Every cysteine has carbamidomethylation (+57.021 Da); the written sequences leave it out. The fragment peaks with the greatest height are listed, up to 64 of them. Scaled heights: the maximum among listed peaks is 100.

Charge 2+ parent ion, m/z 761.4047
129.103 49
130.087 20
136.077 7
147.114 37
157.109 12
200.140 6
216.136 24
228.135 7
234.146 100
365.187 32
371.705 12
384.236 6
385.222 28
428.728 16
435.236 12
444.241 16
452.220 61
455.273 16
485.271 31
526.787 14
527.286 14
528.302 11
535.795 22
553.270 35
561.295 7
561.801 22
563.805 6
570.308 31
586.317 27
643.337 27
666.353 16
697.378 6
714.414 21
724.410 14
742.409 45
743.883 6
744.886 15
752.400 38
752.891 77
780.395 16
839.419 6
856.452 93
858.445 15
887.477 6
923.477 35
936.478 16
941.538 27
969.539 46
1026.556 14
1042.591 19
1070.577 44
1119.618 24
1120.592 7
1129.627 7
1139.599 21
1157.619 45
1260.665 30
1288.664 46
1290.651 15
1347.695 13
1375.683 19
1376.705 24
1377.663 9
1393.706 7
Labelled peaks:
147.114,y1
234.146,y2
365.187,y3
452.220,y4
553.270,y5
666.353,y6
780.395,y7
936.478,y9
384.236,b3
455.273,b4
586.317,b5
643.337,b6
742.409,b7
371.705,b7++
856.452,b8
428.728,b8++
969.539,b9
485.271,b9++
1070.577,b10
535.795,b10++
1157.619,b11
1288.664,b12
1375.683,b13
129.103,y1-H2O
130.087,y1-NH3
216.136,y2-H2O
1347.695,y13-H2O
839.419,b8-NH3
526.787,b10-H2O++
527.286,b10-NH3++
1139.599,b11-H2O
570.308,b11-H2O++
714.414,a7
941.538,a9
1042.591,a10
1129.627,a11
1260.665,a12
752.400,parent-H2O++
752.891,parent-NH3++
200.140,internal NL-CO
228.135,internal NL
Call: RNLAMGVNLTSMSK
Estimated confidence: firm
Intensity explained: 79%
Bond coverage: 11 of 13
Species: Homo sapiens
Precursor neutral mass: 1520.795 Da

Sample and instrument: Sample source (organism): Homo sapiens. The fragments were produced by HCD.